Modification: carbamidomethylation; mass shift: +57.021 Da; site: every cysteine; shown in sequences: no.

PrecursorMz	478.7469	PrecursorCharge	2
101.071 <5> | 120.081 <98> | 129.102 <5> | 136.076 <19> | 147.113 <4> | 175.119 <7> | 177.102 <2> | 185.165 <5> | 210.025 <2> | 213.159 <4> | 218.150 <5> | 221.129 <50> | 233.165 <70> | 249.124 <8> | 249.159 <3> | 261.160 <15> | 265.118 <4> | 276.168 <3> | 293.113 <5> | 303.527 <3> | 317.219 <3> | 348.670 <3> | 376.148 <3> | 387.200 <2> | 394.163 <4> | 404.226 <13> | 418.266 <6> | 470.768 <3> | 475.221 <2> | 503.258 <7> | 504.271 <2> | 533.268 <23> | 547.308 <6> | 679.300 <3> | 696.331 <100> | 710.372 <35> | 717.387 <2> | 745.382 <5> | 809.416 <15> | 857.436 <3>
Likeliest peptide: FLYEQTR (99%)
Mods: none
Molecular formula: C44H65N11O13
Mass error: +3.0 ppm
Intensity explained: 69%
Cleavages seen: 6 of 6
Neutral mass: 955.479 Da
Annotation: 175.119: y1, 276.168: y2, 404.226: y3, 533.268: y4, 696.331: y5, 348.670: y5(2+), 809.416: y6, 261.160: b2, 387.200: y3-NH3, 679.300: y5-NH3, 233.165: a2, 265.118: int. YE-CO, 293.113: int. YE, 101.071: immonium Q, 120.081: immonium F, 136.076: immonium Y

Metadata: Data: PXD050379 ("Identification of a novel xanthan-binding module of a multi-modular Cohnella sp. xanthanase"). In terms of species, the sample is from Cohnella sp. Recorded for this sample: strain: 56 VKM B-36720; genome: JAZDQE000000000; material: culture supernatant (secretome); extract: in-gel tryptic digest. Protease for the digest: trypsin. The mass spectrometer used was Q Exactive HF, with HCD as the fragmentation method.